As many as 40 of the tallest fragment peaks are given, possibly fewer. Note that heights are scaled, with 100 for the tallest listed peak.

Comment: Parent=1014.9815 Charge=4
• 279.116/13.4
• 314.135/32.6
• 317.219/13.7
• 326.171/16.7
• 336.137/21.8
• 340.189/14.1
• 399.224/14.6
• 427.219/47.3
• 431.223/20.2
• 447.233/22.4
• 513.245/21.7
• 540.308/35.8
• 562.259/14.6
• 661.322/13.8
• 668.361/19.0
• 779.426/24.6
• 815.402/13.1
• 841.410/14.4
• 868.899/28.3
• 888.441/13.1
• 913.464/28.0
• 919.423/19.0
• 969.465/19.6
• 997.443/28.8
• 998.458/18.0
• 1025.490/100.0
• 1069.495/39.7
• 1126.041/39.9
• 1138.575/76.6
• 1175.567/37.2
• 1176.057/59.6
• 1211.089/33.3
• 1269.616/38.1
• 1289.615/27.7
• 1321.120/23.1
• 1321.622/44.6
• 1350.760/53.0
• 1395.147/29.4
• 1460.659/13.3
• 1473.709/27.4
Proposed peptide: SPELIGAGDQGIMFGYATDETENYM(+15.99)PLTHHYATLLGK
P(correct): 90%
PTMs: oxidation on M25
Chemical formula: C180H270N44O59S2
Calculated monoisotopic mass: 4055.8921 Da
Mass error: +1.2 ppm
Intensity explained: 52%
Bonds covered: 12 of 36
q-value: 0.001
Protein match: S-adenosylmethionine synthase (PF3D7_0922200, Q7K6A4)
Residues: 119-155
Order not shown by the fragments: S1-E3, G6-A7, G8-G11, Y16-A17, T18-M25, P26-L34, L35-K37
Labelled peaks:
MF internal: 279.116
b3+: 314.135
y3+: 317.219
MFG internal: 336.137
PEL internal: 340.189
a4+: 399.224
b4+: 427.219
b5+: 540.308
b7+: 668.361
b11+: 1025.490
b12+: 1138.575
y20++: 1175.567
b13+: 1269.616
y23++: 1321.120
y23++ isotope: 1321.622
y12+: 1350.760
b15+: 1473.709

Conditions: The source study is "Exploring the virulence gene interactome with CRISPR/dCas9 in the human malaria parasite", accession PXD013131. Material from Plasmodium falciparum 3D7 was analysed. The study identifies proteins associated with var virulence gene regulatory elements in Plasmodium falciparum by targeting a tagged, catalytically inactive Cas9 to var promoters or introns, cross-linking, and immunoprecipitating chromatin for label-free proteomics. A non-targeted dCas9 strain served as background control, with replicate immunoprecipitations per strain. Sample conditions: strain: 3D7. The proteins underwent trypsin digestion. How were the spectra acquired? On Q Exactive HF-X, using HCD.